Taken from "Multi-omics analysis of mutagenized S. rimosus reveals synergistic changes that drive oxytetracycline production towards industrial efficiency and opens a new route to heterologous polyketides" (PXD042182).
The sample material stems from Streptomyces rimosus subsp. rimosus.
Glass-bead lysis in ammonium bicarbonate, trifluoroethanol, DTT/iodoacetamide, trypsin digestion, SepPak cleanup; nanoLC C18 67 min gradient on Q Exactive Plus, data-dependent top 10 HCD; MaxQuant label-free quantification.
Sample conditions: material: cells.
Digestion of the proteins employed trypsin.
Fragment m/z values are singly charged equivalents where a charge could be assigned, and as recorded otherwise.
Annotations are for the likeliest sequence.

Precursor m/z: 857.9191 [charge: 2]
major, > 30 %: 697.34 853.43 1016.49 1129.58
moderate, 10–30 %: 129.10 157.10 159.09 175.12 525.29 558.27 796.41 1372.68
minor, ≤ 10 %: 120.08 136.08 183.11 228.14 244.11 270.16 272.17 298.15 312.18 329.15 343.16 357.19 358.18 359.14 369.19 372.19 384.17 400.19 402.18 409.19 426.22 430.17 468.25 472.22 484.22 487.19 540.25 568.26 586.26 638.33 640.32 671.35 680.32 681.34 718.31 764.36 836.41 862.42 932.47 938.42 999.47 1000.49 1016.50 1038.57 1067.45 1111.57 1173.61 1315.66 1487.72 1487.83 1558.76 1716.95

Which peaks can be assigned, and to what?
175.12 (y1), 312.18 (y2), 426.22 (y3), 525.29 (y4), 640.32 (y5), 697.34 (y6), 796.41 (y7), 853.43 (y8), 1016.49 (y9), 1129.58 (y10), 1315.66 (y11), 1372.68 (y12), 1487.72 (y13), 157.10 (b2), 228.14 (b3), 343.16 (b4), 400.19 (b5), 586.26 (b6), 862.42 (b8), 409.19 (y3-NH3), 680.32 (y6-NH3), 836.41 (y8-NH3), 999.47 (y9-NH3), 1111.57 (y10-H2O), 568.26 (b6-H2O), 681.34 (b7-H2O), 1000.49 (b10-H2O), 129.10 (a2), 558.27 (a6), 244.11 (internal GW), 329.15 (internal DVN), 357.19 (internal GWL), 359.14 (internal DGW), 430.17 (internal ADGW), 472.22 (internal DGWL), 136.08 (imm(Y)), 159.09 (imm(W))

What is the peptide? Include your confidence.
#1 GVADGWLYGVGDVNHR [almost certain, 99%]

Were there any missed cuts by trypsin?
None.

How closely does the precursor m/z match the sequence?
Calculated m/z: 857.9184; error: +0.8 ppm.